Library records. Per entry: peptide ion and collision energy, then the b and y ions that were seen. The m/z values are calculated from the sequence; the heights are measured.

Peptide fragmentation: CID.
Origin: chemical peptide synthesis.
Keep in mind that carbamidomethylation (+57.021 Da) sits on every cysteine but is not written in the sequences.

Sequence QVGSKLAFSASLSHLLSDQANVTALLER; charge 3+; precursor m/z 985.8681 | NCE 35
285.16 1 b3
301.19 2 y5 2+
304.16 1 y2
372.19 3 b4
401.25 5 y7 2+
416.24 2 b8 2+
417.25 8 y3
458.27 1 y8 2+
459.76 3 b9 2+
493.79 2 y9 2+
495.27 5 b10 2+
530.33 23 y4
538.79 10 b11 2+
557.81 8 y10 2+
595.33 8 b12 2+
601.37 17 y5
613.37 8 b6
615.33 4 y11 2+
638.85 4 b13 2+
658.84 6 y12 2+
684.40 19 b7
702.41 58 y6
707.38 21 b14 2+
715.39 8 y13 2+
763.92 16 b15 2+
801.48 30 y7
820.46 19 b16 2+
831.47 7 b8
840.46 29 y15 2+
883.97 29 y16 2+
915.53 49 y8
921.49 56 b18 2+
940.52 14 y17 2+
989.54 1 b10
1019.55 28 y19 2+
1021.04 25 b20 2+
1063.07 13 y20 2+
1076.57 8 b11
1114.62 72 y10
1127.59 32 b22 2+
1136.60 27 y21 2+
1172.12 41 y22 2+
1178.12 6 b23 2+
1189.66 23 b12
1213.64 16 b24 2+
1228.66 38 y23 2+
1229.65 39 y11
1270.18 15 b25 2+
1276.69 18 b13
1292.71 12 y24 2+
1316.68 100 y12
1326.72 4 b26 2+
1391.24 12 b27 2+
1414.27 18 y27 2+
1429.76 74 y13
1526.83 2 b15
1542.85 20 y14
1639.92 1 b16
1679.91 3 y15
1726.95 5 b17
1766.94 3 y16
1841.98 2 b18

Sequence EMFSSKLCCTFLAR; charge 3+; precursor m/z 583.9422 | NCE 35
175.12 1 y1
246.16 3 y2
253.66 2 y4 2+
261.09 4 b2
304.18 2 y5 2+
359.24 16 y3
384.20 6 y6 2+
408.16 2 b3
464.21 11 y7 2+
495.19 1 b4
506.31 17 y4
520.75 6 y8 2+
572.24 100 b9 2+
607.36 14 y5
622.76 1 b10 2+
628.32 27 y10 2+
671.83 70 y11 2+
696.29 1 b11 2+
745.37 52 y12 2+
767.39 15 y6
788.35 1 b13 2+
810.89 3 y13 2+
823.40 1 b7
927.42 4 y7
983.43 1 b8
1040.50 1 y8
1143.46 1 b9
1244.51 1 b10

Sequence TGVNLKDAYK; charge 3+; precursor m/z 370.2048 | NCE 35
147.11 4 y1
159.08 17 b2
191.11 1 y3 2+
258.14 2 b3
307.19 2 b6 2+
310.18 2 y2
312.67 2 y5 2+
364.70 22 b7 2+
369.21 1 y6 2+
372.19 1 b4
381.21 11 y3
400.22 1 b8 2+
426.23 20 y7 2+
475.77 100 y8 2+
481.75 2 b9 2+
485.27 2 b5
496.24 15 y4
613.37 1 b6
624.34 3 y5
728.39 1 b7
737.42 2 y6
799.43 3 b8
851.46 1 y7
962.49 1 b9

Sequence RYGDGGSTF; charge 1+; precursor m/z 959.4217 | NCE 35
320.17 4 b2
377.19 5 b3
411.19 1 y4
468.21 1 y5
492.22 100 b4
549.24 2 b5
606.26 1 b6
640.26 1 y7
693.30 2 b7
794.34 6 b8
803.32 3 y8

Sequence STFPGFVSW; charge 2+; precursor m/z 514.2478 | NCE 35
189.09 11 b2
205.10 53 y1
292.13 50 y2
336.16 14 b3
391.20 91 y3
490.23 29 b5
538.27 8 y4
595.29 6 y5
637.30 91 b6
692.34 100 y6
736.37 51 b7
823.40 39 b8
839.41 3 y7

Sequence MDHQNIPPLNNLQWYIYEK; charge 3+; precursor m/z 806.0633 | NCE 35
247.07 1 b2
276.16 1 y2
358.19 1 y5 2+
384.13 1 b3
418.69 1 b7 2+
439.22 6 y3
451.23 1 y6 2+
467.22 3 b8 2+
512.19 1 b4
515.26 1 y7 2+
523.76 5 b9 2+
552.30 5 y4
571.80 1 y8 2+
580.78 3 b10 2+
626.24 1 b5
628.82 1 y9 2+
637.80 8 b11 2+
685.84 7 y10 2+
694.34 23 b12 2+
715.37 9 y5
739.32 48 b6
742.38 1 y11 2+
758.37 16 b13 2+
790.91 2 y12 2+
836.37 2 b7
839.44 100 y13 2+
851.41 10 b14 2+
895.98 2 y14 2+
901.45 16 y6
932.94 10 b15 2+
933.42 10 b8
953.00 1 y15 2+
989.49 16 b16 2+
1029.50 18 y7
1046.51 3 b9
1142.59 4 y8
1160.55 1 b10
1256.63 3 y9
1274.59 1 b11
1370.67 3 y10
1387.68 1 b12
1483.76 1 y11
1515.74 1 b13
1580.81 1 y12
1677.86 1 y13